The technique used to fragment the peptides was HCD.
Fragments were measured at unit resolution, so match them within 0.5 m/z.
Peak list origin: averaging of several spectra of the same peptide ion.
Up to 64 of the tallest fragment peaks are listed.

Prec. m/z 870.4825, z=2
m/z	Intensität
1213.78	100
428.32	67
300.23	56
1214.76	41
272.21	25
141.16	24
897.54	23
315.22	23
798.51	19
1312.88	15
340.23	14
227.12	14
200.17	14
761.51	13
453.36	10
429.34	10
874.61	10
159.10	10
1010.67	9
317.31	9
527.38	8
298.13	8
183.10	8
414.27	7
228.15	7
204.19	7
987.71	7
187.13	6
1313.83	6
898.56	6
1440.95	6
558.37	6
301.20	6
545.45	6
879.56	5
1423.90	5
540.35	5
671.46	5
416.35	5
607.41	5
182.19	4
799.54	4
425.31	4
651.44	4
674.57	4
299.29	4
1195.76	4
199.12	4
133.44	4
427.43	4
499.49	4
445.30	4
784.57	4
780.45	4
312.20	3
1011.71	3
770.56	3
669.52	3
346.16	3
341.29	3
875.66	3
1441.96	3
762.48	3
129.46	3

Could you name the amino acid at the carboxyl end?
Lysine (K).

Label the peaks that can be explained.
y2 +GK: 204.19
y3 +L: 317.31
y4 +V: 416.35
y5 +E: 545.45
y6 +E: 674.57
y7 +S: 761.51
y8 +L: 874.61
y9 +I: 987.71
y11 +PE: 1213.78
y12 +V: 1312.88
y13 +Q: 1440.95
b2 +IW: 300.23
b3 +Q: 428.32
b4 +V: 527.38
y2-NH3: 187.13
a2: 272.21
a4: 499.49
imm W: 159.10
b3 isotope: 429.34
y7 isotope: 762.48
y8 isotope: 875.66
y11 isotope: 1214.76
y12 isotope: 1313.83
y13 isotope: 1441.96

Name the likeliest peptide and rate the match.
IWQVPEILSEEVLGK [near certain, 99%]

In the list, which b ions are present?
b2, b3 and b4.

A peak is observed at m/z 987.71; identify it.
The ion y9 gives the peak at m/z 987.71; it corresponds to the last 9 residues (ILSEEVLGK), charge 1+.